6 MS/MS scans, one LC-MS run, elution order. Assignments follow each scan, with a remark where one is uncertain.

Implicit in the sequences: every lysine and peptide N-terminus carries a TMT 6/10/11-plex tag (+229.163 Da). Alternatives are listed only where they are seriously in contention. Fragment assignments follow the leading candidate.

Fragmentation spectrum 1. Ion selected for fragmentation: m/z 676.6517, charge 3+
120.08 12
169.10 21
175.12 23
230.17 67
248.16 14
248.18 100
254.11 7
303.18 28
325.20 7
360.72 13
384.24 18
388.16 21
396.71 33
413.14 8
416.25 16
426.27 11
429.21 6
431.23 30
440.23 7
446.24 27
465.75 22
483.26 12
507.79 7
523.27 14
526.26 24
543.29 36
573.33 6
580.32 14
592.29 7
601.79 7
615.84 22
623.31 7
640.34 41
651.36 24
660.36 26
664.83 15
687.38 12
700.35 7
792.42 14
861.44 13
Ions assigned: 120.08 immonium F | 169.10 internal AP | 175.12 y1 | 230.17 cleaved tag | 396.71 b5++ | 426.27 b2-NH3 | 429.21 y4-NH3 | 431.23 b6-H3PO4++ | 446.24 y4 | 523.27 b8-H3PO4++ | 526.26 y5-NH3 | 543.29 y5 | 573.33 b3-NH3 | 623.31 y6-NH3 | 640.34 y6 | 660.36 b4-NH3 | 792.42 b5 | 861.44 b6-H3PO4
Matches:
* RGFSDS(+79.97)PSSSAPPPSSR (55%)
* RGFSDSPS(+79.97)SSAPPPSSR (25%)
* RGFSDSPSS(+79.97)SAPPPSSR (5%)

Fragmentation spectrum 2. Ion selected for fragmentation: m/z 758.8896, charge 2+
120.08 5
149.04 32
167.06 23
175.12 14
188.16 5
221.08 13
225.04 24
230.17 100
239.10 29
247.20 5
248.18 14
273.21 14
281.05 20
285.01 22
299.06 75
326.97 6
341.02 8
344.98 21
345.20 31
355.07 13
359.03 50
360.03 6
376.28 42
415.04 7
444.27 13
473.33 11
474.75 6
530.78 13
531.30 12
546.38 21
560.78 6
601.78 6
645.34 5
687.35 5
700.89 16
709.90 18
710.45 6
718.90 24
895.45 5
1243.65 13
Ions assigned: 230.17 cleaved tag | 345.20 b1 | 376.28 y1 | 444.27 b2 | 531.30 b3 | 546.38 y3 | 687.35 b5-H3PO4 | 709.90 precursor-H3PO4++
Matches:
* DVSS(+79.97)SADGLK (50%)
* DVSSS(+79.97)ADGLK (45%)

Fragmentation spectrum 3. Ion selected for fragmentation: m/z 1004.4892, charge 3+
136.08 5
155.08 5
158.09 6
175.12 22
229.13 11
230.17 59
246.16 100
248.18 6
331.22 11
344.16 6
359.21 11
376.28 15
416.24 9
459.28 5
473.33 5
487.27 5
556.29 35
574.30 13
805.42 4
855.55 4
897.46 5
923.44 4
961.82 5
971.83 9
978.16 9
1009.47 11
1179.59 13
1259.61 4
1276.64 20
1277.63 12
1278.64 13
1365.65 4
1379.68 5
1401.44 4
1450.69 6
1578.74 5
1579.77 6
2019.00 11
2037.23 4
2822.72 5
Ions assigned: 136.08 immonium Y | 155.08 internal PG | 158.09 y1-NH3 | 175.12 y1 | 229.13 y2-NH3 | 230.17 cleaved tag | 246.16 y2 | 331.22 a1 | 344.16 y3-NH3 | 359.21 b1 | 416.24 b2 | 459.28 a3 | 487.27 b3 | 556.29 b4-H2O | 574.30 b4 | 897.46 b7-NH3 | 971.83 precursor-H3PO4+++ | 1009.47 y10 | 1259.61 y13-NH3 | 1276.64 y13 | 1450.69 y15 | 1578.74 y17
Matches:
* EGASPSRPAS(+79.97)ALGASSPGISGNGYGLDAR (75%)
* EGASPS(+79.97)RPASALGASSPGISGNGYGLDAR (10%)

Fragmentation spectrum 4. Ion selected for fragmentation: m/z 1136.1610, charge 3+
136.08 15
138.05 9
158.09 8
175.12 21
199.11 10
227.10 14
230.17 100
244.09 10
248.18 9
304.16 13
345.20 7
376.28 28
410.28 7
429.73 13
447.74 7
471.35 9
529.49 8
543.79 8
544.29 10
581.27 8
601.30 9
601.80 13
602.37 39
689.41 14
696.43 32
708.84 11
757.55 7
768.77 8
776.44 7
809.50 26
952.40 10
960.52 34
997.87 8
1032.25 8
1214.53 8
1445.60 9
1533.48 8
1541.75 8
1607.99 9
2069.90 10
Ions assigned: 136.08 immonium Y | 158.09 y1-NH3 | 175.12 y1 | 230.17 cleaved tag | 304.16 y2 | 345.20 b1 | 429.73 b5++ | 543.79 b7++ | 544.29 b7++ 13C | 601.30 b8++ | 601.80 b8++ 13C | 952.40 y8 | 1541.75 b11
Matches:
* DERLDLDDNEPEYEAEEYGGEEFEER (90%)
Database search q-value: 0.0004

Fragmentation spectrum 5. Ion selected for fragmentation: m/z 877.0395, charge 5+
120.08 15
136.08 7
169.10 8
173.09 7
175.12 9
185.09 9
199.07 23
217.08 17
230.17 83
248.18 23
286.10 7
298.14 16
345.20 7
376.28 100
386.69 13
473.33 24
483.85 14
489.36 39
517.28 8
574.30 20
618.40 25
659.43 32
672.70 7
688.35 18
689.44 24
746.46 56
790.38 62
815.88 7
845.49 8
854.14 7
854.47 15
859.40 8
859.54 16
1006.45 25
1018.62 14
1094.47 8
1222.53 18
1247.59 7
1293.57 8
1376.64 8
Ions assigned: 169.10 internal PA | 173.09 internal TA | 185.09 internal PS | 199.07 internal SE-H2O | 217.08 internal SE | 230.17 cleaved tag | 298.14 internal PAE | 345.20 b1 | 376.28 y1 | 489.36 y2 | 517.28 b3 | 574.30 b4 | 618.40 y3 | 689.44 y4 | 746.46 y5 | 790.38 b6 | 859.40 b7-H2O | 859.54 y6 | 1006.45 b8 | 1222.53 b10 | 1293.57 b11
Matches:
* DTAGSESESEATPSPAEESGSGEDKEVEISAIGAEIK (90%)
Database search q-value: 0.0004

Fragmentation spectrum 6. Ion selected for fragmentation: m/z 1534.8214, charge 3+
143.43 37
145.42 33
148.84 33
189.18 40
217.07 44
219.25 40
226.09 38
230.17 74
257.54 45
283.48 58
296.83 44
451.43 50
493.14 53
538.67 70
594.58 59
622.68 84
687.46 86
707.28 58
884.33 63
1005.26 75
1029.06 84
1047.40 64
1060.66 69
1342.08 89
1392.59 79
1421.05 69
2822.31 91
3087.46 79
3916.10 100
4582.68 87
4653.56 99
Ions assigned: 230.17 cleaved tag | 687.46 y4 | 1029.06 b17++
Matches:
* AQEAVVNGRPFSETLVEVLYNINEQLQTDDVDVPLTK (60%)

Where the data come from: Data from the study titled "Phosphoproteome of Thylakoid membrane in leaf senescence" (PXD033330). Species of origin: Arabidopsis thaliana. Proteins were cut into peptides with trypsin. The instrument in this experiment was Q Exactive.